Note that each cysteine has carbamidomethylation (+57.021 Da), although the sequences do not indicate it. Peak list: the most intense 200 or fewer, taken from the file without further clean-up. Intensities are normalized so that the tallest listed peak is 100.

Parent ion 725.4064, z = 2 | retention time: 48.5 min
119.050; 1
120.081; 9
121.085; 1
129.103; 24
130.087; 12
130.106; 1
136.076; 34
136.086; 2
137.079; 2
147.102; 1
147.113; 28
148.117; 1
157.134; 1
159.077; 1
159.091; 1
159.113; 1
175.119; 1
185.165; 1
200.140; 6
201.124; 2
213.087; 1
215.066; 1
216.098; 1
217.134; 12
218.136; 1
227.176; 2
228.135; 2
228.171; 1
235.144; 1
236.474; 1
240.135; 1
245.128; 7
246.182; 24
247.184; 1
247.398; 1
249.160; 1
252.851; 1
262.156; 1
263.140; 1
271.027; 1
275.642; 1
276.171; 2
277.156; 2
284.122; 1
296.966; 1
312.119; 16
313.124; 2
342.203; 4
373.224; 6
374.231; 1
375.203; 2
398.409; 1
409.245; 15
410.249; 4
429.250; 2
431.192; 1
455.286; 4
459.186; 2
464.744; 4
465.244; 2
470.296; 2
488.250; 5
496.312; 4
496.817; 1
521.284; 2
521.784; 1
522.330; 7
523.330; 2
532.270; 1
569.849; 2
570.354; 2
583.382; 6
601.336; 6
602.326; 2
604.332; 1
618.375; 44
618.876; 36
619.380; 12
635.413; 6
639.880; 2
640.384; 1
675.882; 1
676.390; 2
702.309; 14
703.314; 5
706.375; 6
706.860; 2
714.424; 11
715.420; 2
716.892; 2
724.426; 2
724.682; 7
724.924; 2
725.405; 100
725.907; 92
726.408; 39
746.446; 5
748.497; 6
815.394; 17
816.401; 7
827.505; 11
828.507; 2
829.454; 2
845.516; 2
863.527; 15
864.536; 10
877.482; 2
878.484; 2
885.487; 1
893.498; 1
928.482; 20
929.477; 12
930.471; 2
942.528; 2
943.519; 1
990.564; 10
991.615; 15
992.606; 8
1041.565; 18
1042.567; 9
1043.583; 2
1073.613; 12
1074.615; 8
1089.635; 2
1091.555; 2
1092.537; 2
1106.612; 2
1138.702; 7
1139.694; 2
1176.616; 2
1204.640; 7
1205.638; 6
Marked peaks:
147.113,y1 +K
246.182,y2 +V
409.245,y3 +Y
522.330,y4 +L
635.413,y5 +I
748.497,y6 +I
863.527,y7 +D
991.615,y8 +K
496.312,y8++
1138.702,y9 +F
569.849,y9++
618.375,y10++ +P
675.882,y11++ +D
215.066,b2 +[Acetyl]-GD
312.119,b3 +P
459.186,b4 +F
702.309,b6 +KD
815.394,b7 +I
928.482,b8 +I
464.744,b8++
1041.565,b9 +L
521.284,b9++
1204.640,b10 +Y
129.103,y1-H2O
130.087,y1-NH3
228.171,y2-H2O
845.516,y7-H2O
284.122,a3
431.192,a4
716.892,precursor-NH3++
725.405,precursor++
213.087,internal DP
217.134,internal PF-CO
227.176,internal II
235.144,internal YV-CO
245.128,internal PF
249.160,internal LY-CO
263.140,internal YV
276.171,internal FK
277.156,internal LY
342.203,internal DII
373.224,internal PFK
455.286,internal DIIL
470.296,internal KDII
488.250,internal DPFK
601.336,internal PFKDI
714.424,internal PFKDII
120.081,F immonium
136.076,Y immonium
121.085,F immonium M+1
130.106,y1-H2O M+1
137.079,Y immonium M+1
148.117,y1 M+1
218.136,internal PF-CO M+1
247.184,y2 M+1
313.124,b3 M+1
374.231,internal PFK M+1
410.249,y3 M+1
465.244,b8++ M+1
496.817,y8++ M+1
521.784,b9++ M+1
523.330,y4 M+1
570.354,y9++ M+1
618.876,y10++ M+1
619.380,y10++ M+2
676.390,y11++ M+1
703.314,b6 M+1
725.907,precursor++ M+1
726.408,precursor++ M+2
816.401,b7 M+1
864.536,y7 M+1
929.477,b8 M+1
1042.567,b9 M+1
1205.638,b10 M+1
Assignment: [Acetyl]-GDPFKDIILYVK [99%]
Elemental formula: C70H108N14O19; Monoisotopic mass: 1448.7915 Da; Matched intensity: 84%; Cleavages seen: 11 of 11; Species: Homo sapiens; Measured neutral mass: 1448.798 Da

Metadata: Sample source (organism): Homo sapiens. The proteins were cleaved with trypsin. Precursor fragmentation: HCD.